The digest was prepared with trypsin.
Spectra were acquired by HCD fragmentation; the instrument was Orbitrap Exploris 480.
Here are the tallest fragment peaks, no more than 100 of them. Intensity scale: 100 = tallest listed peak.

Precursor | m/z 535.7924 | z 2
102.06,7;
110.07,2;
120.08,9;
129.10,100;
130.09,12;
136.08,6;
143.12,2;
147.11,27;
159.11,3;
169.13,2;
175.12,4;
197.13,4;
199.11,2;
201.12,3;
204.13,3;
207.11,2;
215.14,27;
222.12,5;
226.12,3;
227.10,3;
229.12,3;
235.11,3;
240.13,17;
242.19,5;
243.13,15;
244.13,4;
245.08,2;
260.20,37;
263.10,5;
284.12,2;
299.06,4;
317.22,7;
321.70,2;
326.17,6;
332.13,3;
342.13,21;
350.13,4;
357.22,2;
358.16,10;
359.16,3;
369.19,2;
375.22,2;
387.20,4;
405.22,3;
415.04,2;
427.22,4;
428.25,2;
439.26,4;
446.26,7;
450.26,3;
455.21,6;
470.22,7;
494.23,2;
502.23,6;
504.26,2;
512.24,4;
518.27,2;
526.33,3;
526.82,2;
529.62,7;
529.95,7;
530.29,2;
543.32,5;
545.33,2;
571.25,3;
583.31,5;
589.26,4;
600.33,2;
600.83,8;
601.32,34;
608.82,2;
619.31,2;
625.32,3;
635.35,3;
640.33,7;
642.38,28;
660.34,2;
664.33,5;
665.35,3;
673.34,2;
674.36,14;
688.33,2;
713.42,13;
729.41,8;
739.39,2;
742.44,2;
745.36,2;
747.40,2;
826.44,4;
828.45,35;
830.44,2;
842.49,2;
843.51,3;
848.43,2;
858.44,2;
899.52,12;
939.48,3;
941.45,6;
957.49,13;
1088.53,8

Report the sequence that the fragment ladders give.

The precursor has m/z 535.7924 and charge 2+, which gives a neutral mass of 1069.570 Da.

For the y series, read from the C-terminus and start from water plus a proton (19.018):
y1 147.11: +128.09 = K
y2 204.13: +57.02 = G
y3 317.22: +113.09 = L/I
y4 446.26: +129.04 = E
y5 545.33: +99.07 = V
y6 642.38: +97.05 = P
y7 713.42: +71.04 = A
y8 828.45: +115.03 = D
y9 957.49: +129.04 = E
Last y ion to whole peptide (MH+): 113.09 = L/I

Take a proton (1.007) as the start and read the b series from the N-terminus:
b2 243.13: +242.12 = a gap consistent with E + L/I, or K + N
b3 358.16: +115.03 = D
b 625.32: +267.16 = a gap, not read here

The peptide matched here is LEDAPVELGK; its mass is calculated as 1069.566 Da. The masses do not tell L from I, so that choice is not read from the ladders.

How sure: 0.99
Fragment matches: 102.06 -> immonium E, 129.10 -> y(1)-H2O, 130.09 -> y(1)-NH3, 147.11 -> y(1), 204.13 -> y(2), 215.14 -> a(2), 243.13 -> b(2), 284.12 -> internal-DAP, 317.22 -> y(3), 321.70 -> y(6)(2+), 326.17 -> internal-PVE, 357.22 -> y(7)(2+), 358.16 -> b(3), 428.25 -> y(4)-H2O, 439.26 -> internal-PVEL, 446.26 -> y(4), 545.33 -> y(5), 625.32 -> b(6), 642.38 -> y(6), 713.42 -> y(7), 828.45 -> y(8), 939.48 -> y(9)-H2O, 957.49 -> y(9)
Further peaks fit a co-eluting peptide: EKFDSVGLKPEDIK (3+), giving 260.20 -> y(2), 375.22 -> y(3), 405.22 -> b(3), 504.26 -> y(4), 601.32 -> y(5), 729.41 -> y(6), 899.52 -> y(8)